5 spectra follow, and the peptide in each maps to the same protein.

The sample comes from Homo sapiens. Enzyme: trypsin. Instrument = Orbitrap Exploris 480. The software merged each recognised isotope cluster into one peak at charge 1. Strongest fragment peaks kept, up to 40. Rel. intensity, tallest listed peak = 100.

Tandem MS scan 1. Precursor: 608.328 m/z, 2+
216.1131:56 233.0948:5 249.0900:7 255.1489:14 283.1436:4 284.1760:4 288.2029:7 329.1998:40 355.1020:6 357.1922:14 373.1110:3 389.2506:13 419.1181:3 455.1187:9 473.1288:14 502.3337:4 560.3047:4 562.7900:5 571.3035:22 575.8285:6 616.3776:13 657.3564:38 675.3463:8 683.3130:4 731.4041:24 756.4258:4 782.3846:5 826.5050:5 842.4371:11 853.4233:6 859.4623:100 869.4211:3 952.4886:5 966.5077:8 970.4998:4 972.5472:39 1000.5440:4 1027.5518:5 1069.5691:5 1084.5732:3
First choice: (+57.02)-WLQDNLTLR - probable, 85%; else anything else - unlikely, 15%
Peak labels: 288.2029 (y2) | 389.2506 (y3) | 502.3337 (y4) | 616.3776 (y5) | 731.4041 (y6) | 859.4623 (y7) | 972.5472 (y8) | 357.1922 (b2) | 842.4371 (y7-NH3) | 216.1131 (a1) | 329.1998 (a2)

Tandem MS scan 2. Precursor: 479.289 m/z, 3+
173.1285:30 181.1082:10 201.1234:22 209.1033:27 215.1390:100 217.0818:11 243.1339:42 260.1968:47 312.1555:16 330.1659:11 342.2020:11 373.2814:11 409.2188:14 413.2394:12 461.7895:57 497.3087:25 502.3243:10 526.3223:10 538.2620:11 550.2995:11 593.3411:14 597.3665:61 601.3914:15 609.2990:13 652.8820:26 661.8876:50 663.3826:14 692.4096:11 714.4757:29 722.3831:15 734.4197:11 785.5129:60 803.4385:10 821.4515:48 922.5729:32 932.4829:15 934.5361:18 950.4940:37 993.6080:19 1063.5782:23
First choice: IESLAHALVEIIK - confident, 99%
Peak labels: 260.1968 (y2) | 373.2814 (y3) | 502.3243 (y4) | 601.3914 (y5) | 714.4757 (y6) | 785.5129 (y7) | 922.5729 (y8) | 461.7895 (y8^2+) | 993.6080 (y9) | 497.3087 (y9^2+) | 597.3665 (y11^2+) | 661.8876 (y12^2+) | 243.1339 (b2) | 330.1659 (b3) | 722.3831 (b7) | 934.5361 (b9) | 1063.5782 (b10) | 652.8820 (y12-H2O^2+) | 312.1555 (b3-H2O) | 215.1390 (a2) | 173.1285 (int. SL-CO) | 181.1082 (int. AH-CO) | 201.1234 (int. SL) | 209.1033 (int. AH) | 217.0818 (int. ES) | 342.2020 (int. LVE) | 409.2188 (int. SLAH) | 413.2394 (int. ALVE)

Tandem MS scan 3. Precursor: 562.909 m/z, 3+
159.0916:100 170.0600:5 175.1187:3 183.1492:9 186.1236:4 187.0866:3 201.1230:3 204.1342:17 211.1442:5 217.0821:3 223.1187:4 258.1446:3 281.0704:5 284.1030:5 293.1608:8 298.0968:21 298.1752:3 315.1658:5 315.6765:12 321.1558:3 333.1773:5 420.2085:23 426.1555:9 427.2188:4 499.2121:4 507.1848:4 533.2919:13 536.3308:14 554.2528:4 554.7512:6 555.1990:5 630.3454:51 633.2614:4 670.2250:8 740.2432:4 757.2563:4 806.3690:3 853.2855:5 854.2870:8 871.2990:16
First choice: C(+57.02)HQEDSNWPLSEGK - confident, 99%
Peak labels: 204.1342 (y2) | 333.1773 (y3) | 420.2085 (y4) | 533.2919 (y5) | 630.3454 (y6) | 315.6765 (y6^2+) | 298.0968 (b2) | 426.1555 (b3) | 555.1990 (b4) | 670.2250 (b5) | 757.2563 (b6) | 871.2990 (b7) | 186.1236 (y2-H2O) | 315.1658 (y3-H2O) | 258.1446 (y5-H2O^2+) | 853.2855 (b7-H2O) | 183.1492 (int. PL-CO) | 201.1230 (int. LS) | 211.1442 (int. PL) | 217.0821 (int. SE) | 298.1752 (int. PLS) | 427.2188 (int. PLSE) | 159.0916 (imm(W))

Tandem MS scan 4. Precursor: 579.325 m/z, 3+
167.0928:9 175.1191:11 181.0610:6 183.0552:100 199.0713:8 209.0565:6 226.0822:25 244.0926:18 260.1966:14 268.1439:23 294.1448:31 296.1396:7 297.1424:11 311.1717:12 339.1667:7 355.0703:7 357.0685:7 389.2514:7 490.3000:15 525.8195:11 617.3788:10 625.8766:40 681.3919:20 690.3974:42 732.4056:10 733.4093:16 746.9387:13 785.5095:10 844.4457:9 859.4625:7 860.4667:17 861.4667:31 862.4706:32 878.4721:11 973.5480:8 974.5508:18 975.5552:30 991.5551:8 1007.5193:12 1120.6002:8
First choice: ENIESLAH(+57.02)ALVEIIK - probable, 90%
Peak labels: 260.1966 (y2) | 785.5095 (y7) | 490.3000 (y8^2+) | 525.8195 (y9^2+) | 625.8766 (y11^2+) | 690.3974 (y12^2+) | 746.9387 (y13^2+) | 244.0926 (b2) | 681.3919 (y12-H2O^2+) | 226.0822 (b2-H2O) | 339.1667 (b3-H2O)

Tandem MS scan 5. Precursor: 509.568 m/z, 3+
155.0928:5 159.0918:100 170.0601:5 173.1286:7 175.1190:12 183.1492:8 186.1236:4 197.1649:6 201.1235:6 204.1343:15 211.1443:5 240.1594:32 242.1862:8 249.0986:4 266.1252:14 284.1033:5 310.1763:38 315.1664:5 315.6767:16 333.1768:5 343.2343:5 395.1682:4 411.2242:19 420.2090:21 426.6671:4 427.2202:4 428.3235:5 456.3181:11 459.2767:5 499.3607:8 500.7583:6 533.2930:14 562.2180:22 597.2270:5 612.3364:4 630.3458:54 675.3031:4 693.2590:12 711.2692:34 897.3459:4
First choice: HQEDSNWPLSEGK - confident, 99%
Peak labels: 204.1343 (y2) | 333.1768 (y3) | 420.2090 (y4) | 533.2930 (y5) | 630.3458 (y6) | 315.6767 (y6^2+) | 266.1252 (b2) | 395.1682 (b3) | 597.2270 (b5) | 711.2692 (b6) | 897.3459 (b7) | 186.1236 (y2-H2O) | 315.1664 (y3-H2O) | 612.3364 (y6-H2O) | 249.0986 (b2-NH3) | 693.2590 (b6-H2O) | 173.1286 (int. LS-CO) | 183.1492 (int. PL-CO) | 201.1235 (int. LS) | 211.1443 (int. PL) | 427.2202 (int. PLSE) | 159.0918 (imm(W))

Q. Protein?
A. DNA repair protein RAD50 (RAD50, Q92878).

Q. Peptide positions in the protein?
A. CHQEDSNWPLSEGK (157-170), HQEDSNWPLSEGK (158-170), WLQDNLTLR (1017-1025), ENIESLAHALVEIIK (1240-1254), IESLAHALVEIIK (1242-1254).

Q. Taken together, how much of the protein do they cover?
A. The sequence coverage is 38 of 1312 residues, equal to 3%.